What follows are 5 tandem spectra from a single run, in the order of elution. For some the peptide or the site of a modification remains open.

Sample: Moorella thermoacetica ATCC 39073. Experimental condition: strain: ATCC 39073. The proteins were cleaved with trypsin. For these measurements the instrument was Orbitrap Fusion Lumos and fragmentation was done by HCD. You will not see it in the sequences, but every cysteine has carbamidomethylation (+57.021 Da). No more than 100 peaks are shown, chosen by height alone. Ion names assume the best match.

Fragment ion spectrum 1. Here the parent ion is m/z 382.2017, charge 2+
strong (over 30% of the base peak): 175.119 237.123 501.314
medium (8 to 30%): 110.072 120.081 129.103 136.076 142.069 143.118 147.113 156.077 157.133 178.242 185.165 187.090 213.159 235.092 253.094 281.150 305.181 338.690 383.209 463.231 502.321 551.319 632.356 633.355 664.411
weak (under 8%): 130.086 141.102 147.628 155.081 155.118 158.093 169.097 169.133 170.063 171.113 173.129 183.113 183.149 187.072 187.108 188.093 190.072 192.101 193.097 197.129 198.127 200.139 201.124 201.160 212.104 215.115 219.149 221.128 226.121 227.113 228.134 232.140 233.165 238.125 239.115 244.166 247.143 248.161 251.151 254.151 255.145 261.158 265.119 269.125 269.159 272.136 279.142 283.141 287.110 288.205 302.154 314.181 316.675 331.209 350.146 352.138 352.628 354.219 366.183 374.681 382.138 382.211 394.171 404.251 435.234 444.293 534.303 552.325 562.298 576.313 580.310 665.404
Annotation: 175.119: y1 +R; 232.140: y2 +G; 331.209: y3 +V; 444.293: y4 +L; 501.314: y5 +G; 632.356: y6 +M; 158.093: y1-NH3; 215.115: y2-NH3; 314.181: y3-NH3; 235.092: a2; 302.154: int MGL; 502.321: y5+i; 633.355: y6+i
First choice: MMGLVGR, secure
Specificity: one end was not made by the enzyme

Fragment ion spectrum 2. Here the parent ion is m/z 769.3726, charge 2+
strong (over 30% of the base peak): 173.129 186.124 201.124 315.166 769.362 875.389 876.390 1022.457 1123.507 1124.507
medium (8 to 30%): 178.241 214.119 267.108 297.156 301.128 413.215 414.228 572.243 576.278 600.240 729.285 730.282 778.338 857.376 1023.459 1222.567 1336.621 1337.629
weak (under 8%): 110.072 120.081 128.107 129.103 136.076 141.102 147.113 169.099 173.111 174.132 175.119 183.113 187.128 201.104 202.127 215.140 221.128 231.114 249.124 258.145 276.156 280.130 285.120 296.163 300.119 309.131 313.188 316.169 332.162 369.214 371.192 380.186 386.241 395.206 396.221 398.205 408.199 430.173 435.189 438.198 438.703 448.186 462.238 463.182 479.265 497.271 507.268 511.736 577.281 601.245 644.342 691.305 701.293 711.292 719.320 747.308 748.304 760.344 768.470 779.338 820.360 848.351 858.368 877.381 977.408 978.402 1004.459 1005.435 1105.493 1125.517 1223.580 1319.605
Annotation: 147.113: y1 +K; 276.156: y2 +E; 413.215: y3 +H; 576.278: y4 +Y; 691.305: y5 +D; 778.338: y6 +S; 875.389: y7 +P; 438.198: y7²⁺; 1022.457: y8 +F; 511.736: y8²⁺; 1123.507: y9 +T; 1222.567: y10 +V; 1336.621: y11 +N; 201.124: b2 +TV; 315.166: b3 +N; 129.103: y1-H2O; 258.145: y2-H2O; 395.206: y3-H2O; 857.376: y7-H2O; 858.368: y7-NH3; 1005.435: y8-NH3; 1105.493: y9-H2O; 183.113: b2-H2O; 297.156: b3-H2O; 396.221: b4-H2O; 497.271: b5-H2O; 644.342: b6-H2O; 173.129: a2; 186.124: int VN-CO; 214.119: int VN; 221.128: int TF-CO; 231.114: int TF-H2O; 249.124: int TF; 267.108: int HE; 300.119: int PSD; 301.128: int YH; 313.188: int VNV; 332.162: int FPS; 430.173: int YHE; 462.238: int NVTF; 463.182: int PSDY; 600.240: int PSDYH; 729.285: int PSDYHE; 110.072: imm. H; 120.081: imm. F; 136.076: imm. Y; 174.132: a2+i; 187.128: int VN-CO+i; 202.127: b2+i; 316.169: b3+i; 438.703: y7²⁺+i; 577.281: y4+i; 601.245: int PSDYH+i; 779.338: y6+i; 876.390: y7+i; 1023.459: y8+i; 1124.507: y9+i; 1125.517: y9+2i; 1223.580: y10+i; 1337.629: y11+i
First choice: TVNVTFPSDYHEK as its M+1 isotope, secure

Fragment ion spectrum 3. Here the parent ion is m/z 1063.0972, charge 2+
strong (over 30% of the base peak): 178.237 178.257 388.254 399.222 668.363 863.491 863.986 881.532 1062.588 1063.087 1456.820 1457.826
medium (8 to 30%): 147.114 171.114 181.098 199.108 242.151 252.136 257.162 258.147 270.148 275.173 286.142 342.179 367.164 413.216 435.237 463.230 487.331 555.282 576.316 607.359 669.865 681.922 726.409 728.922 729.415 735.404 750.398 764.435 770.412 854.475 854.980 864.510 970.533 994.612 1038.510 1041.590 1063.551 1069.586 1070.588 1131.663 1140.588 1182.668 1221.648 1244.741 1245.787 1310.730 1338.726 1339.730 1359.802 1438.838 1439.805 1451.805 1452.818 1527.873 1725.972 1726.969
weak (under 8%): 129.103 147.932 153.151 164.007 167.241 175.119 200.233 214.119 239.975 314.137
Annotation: 147.114: y1 +K; 275.173: y2 +Q; 388.254: y3 +L; 487.331: y4 +V; 881.532: y8; 994.612: y9 +L; 1131.663: y10 +H; 1244.741: y11 +I; 1359.802: y12 +D; 1456.820: y13 +P; 728.922: y13²⁺; 1527.873: y14 +A; 764.435: y14²⁺; 1725.972: y16 +PT; 863.491: y16²⁺; 171.114: b2 +LG; 399.222: b4 +LD; 668.363: b7 +PTA; 129.103: y1-H2O; 257.162: y2-H2O; 258.147: y2-NH3; 864.510: y8-NH3; 1438.838: y13-H2O; 1439.805: y13-NH3; 854.475: y16-H2O²⁺; 854.980: y16-NH3²⁺; 181.098: int PT-H2O; 199.108: int PT; 242.151: int LQ; 252.136: int PTA-H2O; 270.148: int PTA; 286.142: int GLD; 314.137: int DPT; 463.230: int PDIH; 576.316: int PDIHL; 863.986: y16²⁺+i; 1457.826: y13+i; 1726.969: y16+i
First choice: LGLDPTAPDIHLGHTVVLQK as its M+1 isotope, secure

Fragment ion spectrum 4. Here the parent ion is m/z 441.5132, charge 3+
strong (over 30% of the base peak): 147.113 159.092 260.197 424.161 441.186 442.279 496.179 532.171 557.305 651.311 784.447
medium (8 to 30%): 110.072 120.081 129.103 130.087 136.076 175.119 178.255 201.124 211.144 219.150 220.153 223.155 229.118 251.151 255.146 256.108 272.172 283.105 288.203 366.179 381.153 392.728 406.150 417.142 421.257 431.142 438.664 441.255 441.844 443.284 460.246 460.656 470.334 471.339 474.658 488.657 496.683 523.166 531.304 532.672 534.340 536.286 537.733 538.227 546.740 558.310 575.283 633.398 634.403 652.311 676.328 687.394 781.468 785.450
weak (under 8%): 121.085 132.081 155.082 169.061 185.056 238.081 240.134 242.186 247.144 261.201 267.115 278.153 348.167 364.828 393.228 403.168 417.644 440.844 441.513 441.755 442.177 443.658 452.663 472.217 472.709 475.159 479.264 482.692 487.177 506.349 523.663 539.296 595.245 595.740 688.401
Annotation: 147.113: y1 +K; 260.197: y2 +I; 546.740: y9²⁺; 364.828: y9³⁺; 403.168: y10³⁺ +D; 129.103: y1-H2O; 130.087: y1-NH3; 242.186: y2-H2O; 472.217: y8-H2O²⁺; 472.709: y8-NH3²⁺; 537.733: y9-H2O²⁺; 538.227: y9-NH3²⁺; 595.245: y10-H2O²⁺; 441.513: precursor³⁺; 136.076: imm. Y; 261.201: y2+i; 441.844: precursor³⁺+i; 442.177: precursor³⁺+2i
First choice: DDMQSVYADIK with a calcium ion in place of two protons (+37.947 Da); the site is not settled, outside chance

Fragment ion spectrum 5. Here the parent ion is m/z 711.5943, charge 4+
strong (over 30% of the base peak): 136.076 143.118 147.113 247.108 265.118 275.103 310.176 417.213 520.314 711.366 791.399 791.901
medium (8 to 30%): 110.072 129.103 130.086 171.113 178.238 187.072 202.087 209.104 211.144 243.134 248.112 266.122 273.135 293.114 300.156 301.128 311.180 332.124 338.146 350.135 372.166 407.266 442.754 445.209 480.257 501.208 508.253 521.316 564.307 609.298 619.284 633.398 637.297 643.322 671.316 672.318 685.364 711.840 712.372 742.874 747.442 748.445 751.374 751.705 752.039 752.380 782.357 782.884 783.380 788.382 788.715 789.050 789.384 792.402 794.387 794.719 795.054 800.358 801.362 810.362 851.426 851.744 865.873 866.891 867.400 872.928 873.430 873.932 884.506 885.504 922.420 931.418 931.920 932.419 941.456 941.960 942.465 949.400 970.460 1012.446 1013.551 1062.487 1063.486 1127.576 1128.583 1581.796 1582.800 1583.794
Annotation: 147.113: y1 +K; 310.176: y2 +Y; 520.314: y4 +PL; 633.398: y5 +L; 747.442: y6 +N; 884.506: y7 +H; 442.754: y7²⁺; 1013.551: y8 +E; 1127.576: y9 +N; 685.364: y11²⁺ +EI; 742.874: y12²⁺ +N[Deamidated]; 1581.796: y13 +P; 791.399: y13²⁺; 872.928: y14²⁺ +Y; 941.456: y15²⁺ +H; 751.374: y19³⁺; 794.387: y20³⁺ +E; 293.114: b2 +EY; 350.135: b3 +G; 129.103: y1-H2O; 130.086: y1-NH3; 782.884: y13-NH3²⁺; 275.103: b2-H2O; 332.124: b3-H2O; 445.209: b4-H2O; 671.316: b12-H2O²⁺; 265.118: a2; 143.118: int GL-CO; 171.113: int GL; 187.072: int EG; 209.104: int AH; 211.144: int LP; 243.134: int LE; 273.135: int HY-CO; 300.156: int GLE; 301.128: int HY; 338.146: int EAH; 372.166: int AHY; 501.208: int EAHY; 110.072: imm. H; 136.076: imm. Y; 266.122: a2+i; 311.180: y2+i; 521.316: y4+i; 748.445: y6+i; 751.705: y19³⁺+i; 752.039: y19³⁺+2i; 752.380: y19³⁺+3i; 783.380: y13-NH3²⁺+i; 791.901: y13²⁺+i; 792.402: y13²⁺+2i; 794.719: y20³⁺+i; 795.054: y20³⁺+2i; 873.430: y14²⁺+i; 873.932: y14²⁺+2i; 885.504: y7+i; 941.960: y15²⁺+i; 942.465: y15²⁺+2i; 1128.583: y9+i; 1582.800: y13+i; 1583.794: y13+2i
First choice: EYGLEGIEAHYPN[Deamidated]EINEHNLPLYK, secure
Taxon: Moorella thermoacetica